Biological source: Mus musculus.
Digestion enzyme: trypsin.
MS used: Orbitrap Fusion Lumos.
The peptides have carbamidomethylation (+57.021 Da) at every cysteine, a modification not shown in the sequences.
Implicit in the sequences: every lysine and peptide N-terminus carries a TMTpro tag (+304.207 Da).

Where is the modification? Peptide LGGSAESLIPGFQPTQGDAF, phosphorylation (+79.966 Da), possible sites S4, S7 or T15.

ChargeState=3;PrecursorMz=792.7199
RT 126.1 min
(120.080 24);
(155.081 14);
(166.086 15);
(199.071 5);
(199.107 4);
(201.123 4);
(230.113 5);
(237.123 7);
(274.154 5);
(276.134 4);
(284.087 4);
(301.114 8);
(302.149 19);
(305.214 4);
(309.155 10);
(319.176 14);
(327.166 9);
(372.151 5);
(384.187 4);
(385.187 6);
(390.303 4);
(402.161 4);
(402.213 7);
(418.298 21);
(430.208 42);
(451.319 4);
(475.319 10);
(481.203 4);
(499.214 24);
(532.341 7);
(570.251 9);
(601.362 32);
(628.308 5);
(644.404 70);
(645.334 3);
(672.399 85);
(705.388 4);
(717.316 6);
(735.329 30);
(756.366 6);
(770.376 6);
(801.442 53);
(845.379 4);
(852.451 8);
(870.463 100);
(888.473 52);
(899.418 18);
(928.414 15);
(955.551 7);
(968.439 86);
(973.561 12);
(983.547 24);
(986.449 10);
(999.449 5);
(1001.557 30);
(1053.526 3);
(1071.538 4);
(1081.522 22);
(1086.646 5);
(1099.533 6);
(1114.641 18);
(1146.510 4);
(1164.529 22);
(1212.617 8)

What is seen for b5 at 770.376 and b6 at 899.418 fits S4 and does not fit S7. The ion evidence from y7 at 735.329, b6 at 899.418 and y11 at 1164.529 matches a modified S4 and not a modification on T15. LGGS[+79.9663]AESLIPGFQPTQGDAF, with S4 as the site.

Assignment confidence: 99%
Identified fragments:
968.439,b7-H2O
672.399,b5-H3PO4
801.442,b6-H3PO4
888.473,b7-H3PO4
430.208,internal PGFQ
601.362,b4-H3PO4
1001.557,b8-H3PO4
735.329,y7
499.214,internal PTQGD
120.080,imm. F
1164.529,y11
1081.522,b8-H2O
418.298,b1
302.149,internal PGF
899.418,b6
1114.641,b9-H3PO4
166.086,y1
155.081,internal PG
309.155,internal QPT-H2O
475.319,b2
986.449,b7
327.166,internal QPT
570.251,internal PTQGDA
1212.617,b9
301.114,internal QGD
237.123,y2
532.341,b3
717.316,y7-H2O
1099.533,b8
770.376,b5
628.308,internal PGFQPT
372.151,internal QGDA
230.113,internal TQ
276.134,internal FQ
1146.510,y11-H2O
305.214,whole tag
402.161,internal TQGD
384.187,internal PTQG
201.123,internal SL
1071.538,a8
390.303,a1
199.107,internal PT
845.379,y8-H2O